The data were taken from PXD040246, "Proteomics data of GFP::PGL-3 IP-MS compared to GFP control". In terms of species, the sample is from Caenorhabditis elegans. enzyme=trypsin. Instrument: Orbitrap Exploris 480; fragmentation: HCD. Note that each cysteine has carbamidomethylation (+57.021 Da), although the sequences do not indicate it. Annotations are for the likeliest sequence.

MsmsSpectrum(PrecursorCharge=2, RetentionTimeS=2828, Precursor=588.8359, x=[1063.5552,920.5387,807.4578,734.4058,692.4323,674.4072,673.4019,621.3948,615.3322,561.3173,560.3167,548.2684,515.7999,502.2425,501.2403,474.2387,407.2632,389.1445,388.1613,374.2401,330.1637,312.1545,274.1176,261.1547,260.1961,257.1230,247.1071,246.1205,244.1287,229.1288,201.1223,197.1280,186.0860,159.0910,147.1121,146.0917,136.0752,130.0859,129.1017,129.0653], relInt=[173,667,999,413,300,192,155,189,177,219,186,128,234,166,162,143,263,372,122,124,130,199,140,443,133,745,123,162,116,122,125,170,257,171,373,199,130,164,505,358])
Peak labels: 147.1121 is y1, 260.1961 is y2, 407.2632 is y3, 621.3948 is y5, 692.4323 is y6, 807.4578 is y7, 920.5387 is y8, 129.0653 is b2, 257.1230 is b3, 129.1017 is y1-H2O, 130.0859 is y1-NH3, 515.7999 is y9-H2O^2, 229.1288 is a3, 186.0860 is int GQ, 374.2401 is int LFL
Assignment: AGQIDATLFLK
Est. probability: 99%
Modifications: none | Chemical formula: C54H89N13O16 | Mass error: +1.9 ppm | Intensity explained: 54% | Protein match: COP9 signalosome complex subunit 6 (csn-6, Q95PZ0) | Residues: 130-140 | Organism: Caenorhabditis elegans | Stretches of unproven order: A1-G2, T7-L8